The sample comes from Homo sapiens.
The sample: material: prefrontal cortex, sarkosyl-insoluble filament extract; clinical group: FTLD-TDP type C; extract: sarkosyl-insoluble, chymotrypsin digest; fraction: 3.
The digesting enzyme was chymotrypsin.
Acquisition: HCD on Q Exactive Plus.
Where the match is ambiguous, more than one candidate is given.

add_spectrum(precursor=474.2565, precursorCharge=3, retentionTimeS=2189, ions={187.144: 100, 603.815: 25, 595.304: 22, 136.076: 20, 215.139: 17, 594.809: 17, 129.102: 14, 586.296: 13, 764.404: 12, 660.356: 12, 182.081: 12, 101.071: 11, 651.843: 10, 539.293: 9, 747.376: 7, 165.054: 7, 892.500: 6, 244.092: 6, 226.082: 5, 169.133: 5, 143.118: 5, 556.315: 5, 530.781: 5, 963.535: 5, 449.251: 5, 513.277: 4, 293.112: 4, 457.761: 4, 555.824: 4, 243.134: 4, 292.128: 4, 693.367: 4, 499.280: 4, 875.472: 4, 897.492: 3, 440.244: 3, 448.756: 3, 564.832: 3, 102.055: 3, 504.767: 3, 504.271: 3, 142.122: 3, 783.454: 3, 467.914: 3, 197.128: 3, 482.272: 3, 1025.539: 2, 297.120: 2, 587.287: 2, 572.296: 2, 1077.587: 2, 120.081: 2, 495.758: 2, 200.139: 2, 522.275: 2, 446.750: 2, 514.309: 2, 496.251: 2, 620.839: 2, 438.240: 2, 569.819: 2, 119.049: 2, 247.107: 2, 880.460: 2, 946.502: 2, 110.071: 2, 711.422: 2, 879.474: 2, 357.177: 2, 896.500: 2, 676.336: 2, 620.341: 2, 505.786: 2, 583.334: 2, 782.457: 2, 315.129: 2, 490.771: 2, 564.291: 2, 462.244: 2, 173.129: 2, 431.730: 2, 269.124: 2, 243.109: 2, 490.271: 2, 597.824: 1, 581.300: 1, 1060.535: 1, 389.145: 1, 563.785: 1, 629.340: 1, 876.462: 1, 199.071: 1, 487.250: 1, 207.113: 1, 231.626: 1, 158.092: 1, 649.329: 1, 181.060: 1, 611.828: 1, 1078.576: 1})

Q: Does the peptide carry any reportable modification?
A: No, there is none to report.

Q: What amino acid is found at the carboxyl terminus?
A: Tyrosine, symbol Y.

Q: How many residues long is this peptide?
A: 12 residues in total.

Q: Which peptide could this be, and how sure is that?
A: TLENAKARLNQY
Probability correct: 99%

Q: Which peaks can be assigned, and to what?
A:
182.081 → y1
693.367 → y5
764.404 → y6
892.500 → y7
446.750 → y7(2+)
963.535 → y8
482.272 → y8(2+)
1077.587 → y9
539.293 → y9(2+)
603.815 → y10(2+)
660.356 → y11(2+)
215.139 → b2
556.315 → b10(2+)
620.341 → b11(2+)
292.128 → y2-H2O
293.112 → y2-NH3
676.336 → y5-NH3
747.376 → y6-NH3
875.472 → y7-NH3
438.240 → y7-NH3(2+)
946.502 → y8-NH3
530.781 → y9-NH3(2+)
594.809 → y10-H2O(2+)
595.304 → y10-NH3(2+)
651.843 → y11-NH3(2+)
197.128 → b2-H2O
611.828 → b11-NH3(2+)
187.144 → a2
200.139 → int(AK)
226.082 → int(EN-H2O)
243.109 → int(NQ)
243.134 → int(LE)
244.092 → int(EN)
297.120 → int(ENA-H2O)
315.129 → int(ENA)
357.177 → int(LEN)
101.071 → Imm-Q
102.055 → Imm-E
136.076 → Imm-Y
620.839 → b11(2+) M+1

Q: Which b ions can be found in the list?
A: b2, b10 and b11.

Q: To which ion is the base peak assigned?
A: That's a2 at m/z 187.144, in other words the first 2 residues (TL), charge 1+, minus CO.

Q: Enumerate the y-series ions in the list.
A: y1, y5, y6, y7, y8, y9, y10 and y11.